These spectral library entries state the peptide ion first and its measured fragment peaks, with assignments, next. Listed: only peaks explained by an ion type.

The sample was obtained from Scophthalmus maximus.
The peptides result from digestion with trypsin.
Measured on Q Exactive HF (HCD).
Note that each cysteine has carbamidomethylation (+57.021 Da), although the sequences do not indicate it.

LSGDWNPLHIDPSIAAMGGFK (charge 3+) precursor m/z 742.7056
110.071 <30.2> (Imm-H)
120.081 <44.3> (Imm-F)
129.102 <23.4> (y1-H2O)
130.086 <13.9> (y1-NH3)
159.092 <34.9> (Imm-W)
173.128 <74.2> (a2)
201.124 <72.6> (b2)
240.135 <15.9> (b3-H2O)
260.089 <20.3> (SGD internal)
294.179 <13.8> (y2)
348.204 <14.0> (PLH internal)
373.176 <13.6> (b4)
408.229 <15.3> (y4)
489.762 <22.9> (y10 2+)
539.263 <27.6> (y5)
610.304 <18.8> (y6)
672.341 <38.9> (y13 2+)
681.340 <23.3> (y7)
737.039 <15.1> (precursor-NH3 3+)
777.411 <80.8> (y15 2+)
834.433 <36.4> (y16 2+)
978.513 <100.0> (y10)
1013.499 <85.2> (y19 2+)
1020.503 <20.2> (b9)
1048.520 <40.1> (y20-NH3 2+)
1057.029 <94.0> (y20 2+)
1093.538 <51.1> (y11)
1206.601 <30.5> (y12)
1343.693 <29.7> (y13)
Reliability: very strong, 99%

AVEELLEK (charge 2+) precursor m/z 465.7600
129.102 <10.9> (y1-H2O)
130.086 <5.1> (y1-NH3)
143.118 <100.0> (a2)
147.113 <12.3> (y1)
171.113 <29.9> (b2)
201.124 <4.6> (VE-CO internal)
215.139 <5.0> (EL-CO internal)
229.119 <3.3> (VE internal)
231.097 <17.1> (EE-CO internal)
243.133 <5.4> (EL internal)
258.144 <7.0> (y2-H2O)
259.094 <6.6> (EE internal)
276.156 <9.8> (y2)
300.157 <3.8> (b3)
354.166 <4.8> (EEL-H2O internal)
372.177 <9.9> (EEL internal)
389.239 <9.8> (y3)
485.262 <3.5> (EELL internal)
502.323 <9.7> (y4)
613.359 <2.5> (y5-H2O)
631.365 <12.6> (y5)
742.397 <11.0> (y6-H2O)
760.408 <70.4> (y6)
859.473 <4.6> (y7)
Reliability: very strong, 99%